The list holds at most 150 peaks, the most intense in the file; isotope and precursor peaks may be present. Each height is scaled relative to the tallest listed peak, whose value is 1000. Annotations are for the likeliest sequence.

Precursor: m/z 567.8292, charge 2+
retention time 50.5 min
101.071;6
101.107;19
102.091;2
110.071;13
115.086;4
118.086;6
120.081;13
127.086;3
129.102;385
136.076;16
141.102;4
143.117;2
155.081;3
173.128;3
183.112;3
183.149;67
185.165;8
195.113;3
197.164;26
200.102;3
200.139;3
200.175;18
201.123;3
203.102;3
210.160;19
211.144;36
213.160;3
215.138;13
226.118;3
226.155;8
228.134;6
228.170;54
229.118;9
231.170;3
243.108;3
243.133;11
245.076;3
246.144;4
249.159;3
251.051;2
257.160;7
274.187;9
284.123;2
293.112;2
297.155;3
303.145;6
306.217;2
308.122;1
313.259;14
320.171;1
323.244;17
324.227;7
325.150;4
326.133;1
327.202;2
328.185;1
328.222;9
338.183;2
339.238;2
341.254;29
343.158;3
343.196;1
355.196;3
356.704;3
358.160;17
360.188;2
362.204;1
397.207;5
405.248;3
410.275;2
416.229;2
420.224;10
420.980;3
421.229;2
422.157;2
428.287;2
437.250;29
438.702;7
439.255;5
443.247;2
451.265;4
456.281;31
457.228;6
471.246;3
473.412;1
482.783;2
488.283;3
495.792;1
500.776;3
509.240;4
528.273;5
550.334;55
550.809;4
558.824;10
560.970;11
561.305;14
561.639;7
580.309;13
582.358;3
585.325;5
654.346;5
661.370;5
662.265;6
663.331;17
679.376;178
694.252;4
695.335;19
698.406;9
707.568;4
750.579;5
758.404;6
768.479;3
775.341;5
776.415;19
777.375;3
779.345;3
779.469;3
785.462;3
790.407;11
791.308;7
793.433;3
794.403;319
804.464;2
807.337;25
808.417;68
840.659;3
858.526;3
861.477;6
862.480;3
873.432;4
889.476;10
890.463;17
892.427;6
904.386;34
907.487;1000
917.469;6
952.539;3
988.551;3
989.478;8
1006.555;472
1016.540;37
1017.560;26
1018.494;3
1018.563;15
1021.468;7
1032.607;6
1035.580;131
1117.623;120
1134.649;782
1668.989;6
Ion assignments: [(907.487, "y7"), (1134.649, "precursor"), (1006.555, "y8"), (794.403, "y6"), (679.376, "y5"), (550.334, "y4"), (228.170, "b2"), (211.144, "b2-NH3"), (456.281, "b4"), (341.254, "b3"), (437.250, "y3"), (210.160, "b2-H2O"), (101.107, "a1"), (200.175, "a2"), (890.463, "y7-NH3"), (358.160, "internal-IDE"), (323.244, "b3-H2O"), (136.076, "imm(Y)"), (313.259, "a3"), (215.138, "internal-EI-CO"), (243.133, "internal-EI"), (889.476, "y7-H2O"), (420.224, "y3-NH3"), (558.824, "precursor-H2O(2+)"), (698.406, "b6"), (274.187, "y2"), (229.118, "internal-ID"), (185.165, "internal-VI-CO"), (257.160, "y2-NH3"), (324.227, "b3-NH3"), (861.477, "b7"), (118.086, "y1"), (457.228, "internal-VIDE"), (439.255, "b4-NH3"), (585.325, "b5"), (661.370, "y5-H2O"), (471.246, "internal-IDEI"), (500.776, "b8-NH3(2+)"), (213.160, "internal-VI"), (201.123, "internal-ID-CO"), (777.375, "y6-NH3"), (862.480, "b7+i"), (988.551, "y8-H2O"), (245.076, "internal-DE"), (428.287, "a4"), (421.229, "y3-NH3+i"), (320.171, "internal-YR"), (328.185, "internal-VID")]
Possible peptides: {"KVIDEIYRV": "99%"}
Modified residues: none
Molecular formula: C52H87N13O15
Precursor mass error: -0.5 ppm
Backbone bonds with an ion: 8 of 8
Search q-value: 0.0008
Precursor neutral mass: 1133.644 Da
Stretches of unproven order: none

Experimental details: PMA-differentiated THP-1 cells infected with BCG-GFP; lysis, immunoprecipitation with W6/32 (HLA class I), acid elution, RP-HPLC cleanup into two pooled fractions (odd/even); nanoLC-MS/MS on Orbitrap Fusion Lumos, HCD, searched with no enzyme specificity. Conditions of this sample: organism: Homo sapiens infected with Mycobacterium bovis BCG; strain: THP-1; material: macrophage-like cells (PMA-differentiated); treatment: infection with BCG-GFP; extract: HLA class I-bound peptides (W6/32 immunoprecipitation); fraction: pooled even HPLC fractions. Protease: none. Mass spectrometer: Orbitrap Fusion Lumos.